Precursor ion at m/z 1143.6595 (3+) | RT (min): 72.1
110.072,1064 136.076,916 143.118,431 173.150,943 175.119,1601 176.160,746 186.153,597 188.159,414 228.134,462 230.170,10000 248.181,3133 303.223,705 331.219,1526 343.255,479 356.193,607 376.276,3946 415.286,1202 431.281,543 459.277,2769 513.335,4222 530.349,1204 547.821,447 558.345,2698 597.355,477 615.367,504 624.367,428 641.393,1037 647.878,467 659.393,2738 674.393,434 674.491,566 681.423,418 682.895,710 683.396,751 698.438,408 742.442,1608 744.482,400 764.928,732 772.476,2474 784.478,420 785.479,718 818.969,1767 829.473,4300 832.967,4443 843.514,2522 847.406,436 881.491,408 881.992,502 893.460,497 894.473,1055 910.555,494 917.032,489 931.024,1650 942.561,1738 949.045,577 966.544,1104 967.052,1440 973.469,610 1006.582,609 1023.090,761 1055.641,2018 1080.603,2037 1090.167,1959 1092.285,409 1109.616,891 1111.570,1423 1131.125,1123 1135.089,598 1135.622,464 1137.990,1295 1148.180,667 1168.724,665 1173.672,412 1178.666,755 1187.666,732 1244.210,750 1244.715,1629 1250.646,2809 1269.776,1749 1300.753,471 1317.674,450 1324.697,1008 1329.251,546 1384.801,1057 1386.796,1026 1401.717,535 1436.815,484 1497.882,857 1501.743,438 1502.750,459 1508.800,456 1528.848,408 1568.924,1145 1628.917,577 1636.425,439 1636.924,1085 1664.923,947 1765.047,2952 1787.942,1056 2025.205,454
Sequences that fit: {"[TMT6plex]-TQVTIAYEDGK[TMT6plex]PVAIDTILISTQHK[TMT6plex]": "high"}
Error: +0.9 ppm | Bonds covered: 23 of 24 | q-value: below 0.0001 | Neutral mass: 3427.957 Da | Residues the ladder does not order: G10-K11
Explained peaks:
110.072	imm(H)
136.076	imm(Y)
228.134	internal QV
230.170	whole tag
303.223	a1
331.219	b1
376.276	y1
415.286	internal GK[TMT6plex]
431.281	a2
459.277	b2
513.335	y2
530.349	a3
558.345	b3
624.367	y3-17
641.393	y3
659.393	b4
742.442	y4
744.482	a5
772.476	b5
829.473	y5
832.967	b11^2
843.514	b6
881.491	b12^2
881.992	b12^2 isotope
931.024	b13^2
942.561	y6
966.544	b14^2
967.052	b14^2 isotope
1006.582	b7
1023.090	b15^2
1055.641	y7
1080.603	b16^2
1090.167	y16^2
1131.125	b17^2
1135.622	b8
1137.990	precursor-17^3
1168.724	y8
1178.666	b18-18^2
1187.666	b18^2
1244.210	b19^2
1244.715	b19^2 isotope
1250.646	b9
1269.776	y9
1300.753	b20^2
1329.251	y20^2
1384.801	y10
1497.882	y11
1568.924	y12
1636.924	a11
1664.923	b11
1765.047	y14

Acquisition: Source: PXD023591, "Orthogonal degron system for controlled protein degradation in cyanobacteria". The sample was taken from Synechococcus elongatus PCC 7942 = FACHB-805. The study installs and optimizes an orthogonal degron system for inducible, controlled protein degradation in the cyanobacterium Synechococcus elongatus PCC 7942. Proteome-wide effects were assessed by TMT-labelled quantitative proteomics comparing uninduced cultures with cultures induced for 2 h and 4 h, three replicates each, all multiplexed in one run. Sample details: strain: PCC 7942; method: TMT labelling, nanoLC-MS/MS Q Exactive HF-X, HCD DDA; mixed conditions: uninduced, 2 h induced, 4 h induced degron system (3 replicates each). The enzyme used for digestion was trypsin.